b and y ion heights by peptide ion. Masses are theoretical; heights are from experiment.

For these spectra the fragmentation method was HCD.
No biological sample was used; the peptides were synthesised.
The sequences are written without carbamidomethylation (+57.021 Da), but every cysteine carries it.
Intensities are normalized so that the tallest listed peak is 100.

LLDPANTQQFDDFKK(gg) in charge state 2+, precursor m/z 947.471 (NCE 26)
[
1667.766 2 <y13>
1552.739 7 <y12>
1505.691 1 <b13>
1455.686 2 <y11>
1384.649 9 <y10>
1358.622 3 <b12>
1270.606 10 <y9>
1243.595 2 <b11>
1169.559 7 <y8>
1128.568 1 <b10>
1041.500 8 <y7>
981.500 3 <b9>
913.441 10 <y6>
890.929 5 <y14++>
853.441 4 <b8>
834.387 29 <y13++>
776.873 100 <y12++>
766.373 7 <y5>
725.383 4 <b7>
692.828 2 <y10++>
651.346 7 <y4>
624.335 4 <b6>
536.319 9 <y3>
510.292 4 <b5>
389.251 7 <y2>
342.202 9 <b3>
261.156 11 <y1>
227.175 5 <b2>
]

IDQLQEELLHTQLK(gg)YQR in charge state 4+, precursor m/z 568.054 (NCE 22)
[
957.016 23 <y14++>
900.474 25 <y13++>
856.405 5 <b7>
836.444 57 <y12++>
781.415 8 <b13++>
771.923 29 <y11++>
724.873 8 <b12++>
719.375 100 <y16+++>
708.379 19 <y4>
707.402 33 <y10++>
681.032 67 <y15+++>
650.860 27 <y9++>
638.346 40 <y14+++>
601.992 11 <b14+++>
600.651 30 <y13+++>
598.320 8 <b5>
594.318 14 <y8++>
557.965 6 <y12+++>
470.261 15 <b4>
466.241 34 <y3>
411.235 5 <y5++>
357.177 38 <b3>
354.693 6 <y4++>
303.178 7 <y2>
229.118 44 <b2>
175.119 7 <y1>
]

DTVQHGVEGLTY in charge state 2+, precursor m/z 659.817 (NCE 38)
[
1036.506 12 <b10>
923.422 60 <b9>
866.400 17 <b8>
738.367 5 <y7>
737.358 32 <b7>
638.289 49 <b6>
581.268 22 <b5>
444.209 5 <b4>
316.150 5 <b3>
283.129 57 <y2>
217.082 14 <b2>
182.081 100 <y1>
]

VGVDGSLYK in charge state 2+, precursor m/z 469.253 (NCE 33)
[
838.430 100 <y8>
781.409 25 <y7>
682.341 73 <y6>
567.314 42 <y5>
510.292 6 <y4>
423.260 12 <y3>
391.208 1 <y7++>
371.193 2 <b4>
310.176 39 <y2>
256.166 3 <b3>
157.097 28 <b2>
147.113 16 <y1>
]

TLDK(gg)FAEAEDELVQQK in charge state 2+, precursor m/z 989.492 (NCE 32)
[
1476.685 5 <b12>
1406.680 68 <y12>
1363.601 6 <b11>
1259.611 100 <y11>
1234.559 4 <b10>
1188.574 58 <y10>
1119.532 4 <b9>
1059.532 71 <y9>
990.489 8 <b8>
988.495 35 <y8>
919.452 11 <b7>
882.426 5 <y14++>
859.452 29 <y7>
824.912 7 <y13++>
790.409 15 <b6>
744.425 26 <y6>
719.372 24 <b5>
615.382 31 <y5>
572.304 26 <b4>
502.298 49 <y4>
403.230 50 <y3>
330.166 17 <b3>
275.171 21 <y2>
215.139 19 <b2>
147.113 11 <y1>
]

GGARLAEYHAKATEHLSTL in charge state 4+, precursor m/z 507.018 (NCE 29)
[
955.474 2 <b9>
853.442 2 <b16++>
818.416 11 <b8>
800.415 3 <y7>
796.900 22 <b15++>
728.371 6 <b14++>
685.857 2 <y12++>
663.849 1 <b13++>
656.681 1 <y18+++>
655.352 29 <b7>
637.674 2 <y17+++>
631.990 45 <b18+++>
613.995 3 <y16+++>
613.325 3 <b12++>
604.325 7 <y11++>
598.308 97 <b17+++>
577.807 6 <b11++>
569.297 100 <b16+++>
535.796 2 <y10++>
531.602 95 <b15+++>
513.759 12 <b10++>
478.241 19 <b9++>
457.574 2 <y12+++>
455.272 1 <b5>
403.219 2 <y11+++>
342.188 2 <b4>
328.180 1 <b7++>
320.182 2 <y3>
263.658 2 <b6++>
233.150 25 <y2>
132.102 67 <y1>
115.050 1 <b2>
]